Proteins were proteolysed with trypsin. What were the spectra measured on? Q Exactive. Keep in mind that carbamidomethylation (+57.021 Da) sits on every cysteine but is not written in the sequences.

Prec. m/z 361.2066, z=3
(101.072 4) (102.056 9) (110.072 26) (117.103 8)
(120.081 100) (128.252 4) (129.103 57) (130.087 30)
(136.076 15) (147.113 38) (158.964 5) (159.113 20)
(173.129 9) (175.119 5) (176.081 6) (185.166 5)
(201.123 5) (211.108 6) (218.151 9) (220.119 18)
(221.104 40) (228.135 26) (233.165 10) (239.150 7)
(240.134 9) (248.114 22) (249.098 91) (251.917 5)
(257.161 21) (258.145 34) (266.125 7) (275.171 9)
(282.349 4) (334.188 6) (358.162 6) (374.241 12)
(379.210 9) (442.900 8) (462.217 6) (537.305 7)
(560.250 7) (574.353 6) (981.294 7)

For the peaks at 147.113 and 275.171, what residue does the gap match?
Observed 128.058, residue mass 128.059, matched to glutamine (Q).

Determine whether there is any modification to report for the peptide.
None.

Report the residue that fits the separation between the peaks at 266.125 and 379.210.
The two peaks differ by 113.085; this matches leucine or isoleucine (L/I), residue mass 113.084.

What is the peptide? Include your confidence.
QHIESLVQK
Match confidence: very strong

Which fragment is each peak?
- a1, 101.072
- Imm-E, 102.056
- Imm-H, 110.072
- y1-H2O, 129.103
- y1-NH3, 130.087
- y1, 147.113
- b2-H2O, 248.114
- b2-NH3, 249.098
- y2-H2O, 257.161
- y2-NH3, 258.145
- b2, 266.125
- y2, 275.171
- y3, 374.241
- b3, 379.210
- y5, 574.353